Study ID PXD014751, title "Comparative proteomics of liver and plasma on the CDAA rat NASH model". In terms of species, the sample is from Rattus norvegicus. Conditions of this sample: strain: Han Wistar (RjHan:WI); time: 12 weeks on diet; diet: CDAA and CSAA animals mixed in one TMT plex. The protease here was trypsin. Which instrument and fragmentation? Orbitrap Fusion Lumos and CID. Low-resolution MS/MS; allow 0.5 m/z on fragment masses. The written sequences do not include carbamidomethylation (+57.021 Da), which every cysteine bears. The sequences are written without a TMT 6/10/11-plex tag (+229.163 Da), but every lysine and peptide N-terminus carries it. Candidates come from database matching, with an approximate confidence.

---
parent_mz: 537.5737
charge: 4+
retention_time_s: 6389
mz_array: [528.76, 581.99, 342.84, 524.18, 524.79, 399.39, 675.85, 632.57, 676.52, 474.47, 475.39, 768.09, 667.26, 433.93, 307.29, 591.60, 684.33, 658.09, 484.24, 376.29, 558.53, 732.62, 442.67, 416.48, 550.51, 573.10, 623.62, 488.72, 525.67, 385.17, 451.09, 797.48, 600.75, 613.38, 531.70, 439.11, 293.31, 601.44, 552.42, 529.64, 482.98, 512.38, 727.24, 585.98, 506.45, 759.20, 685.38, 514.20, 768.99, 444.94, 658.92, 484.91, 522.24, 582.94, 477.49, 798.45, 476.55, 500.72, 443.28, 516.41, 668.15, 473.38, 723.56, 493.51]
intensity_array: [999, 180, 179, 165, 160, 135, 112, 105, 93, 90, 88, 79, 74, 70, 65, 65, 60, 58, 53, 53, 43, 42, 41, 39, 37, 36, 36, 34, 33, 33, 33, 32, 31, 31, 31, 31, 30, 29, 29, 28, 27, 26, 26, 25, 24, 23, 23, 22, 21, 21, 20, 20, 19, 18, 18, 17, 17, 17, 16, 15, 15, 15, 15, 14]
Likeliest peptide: HFVALSTNTDKVK (0.99)
Elemental formula: C89[13C]12H166N21[15N]3O26; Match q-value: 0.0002; Organism: Rattus norvegicus; Precursor neutral mass: 2146.266 Da; Order not shown by the fragments: H1-F2, D10-V12
Matched peaks: b4++ at 342.84, y1 at 376.29, b5++ at 399.39, y4++ at 474.47, b2 at 514.20, y5++ at 524.79, y6++ at 581.99, b3 at 613.38, y7++ at 632.57, y8++ at 675.85, b4 at 684.33, b4 isotope at 685.38, b5 at 797.48, b5 isotope at 798.45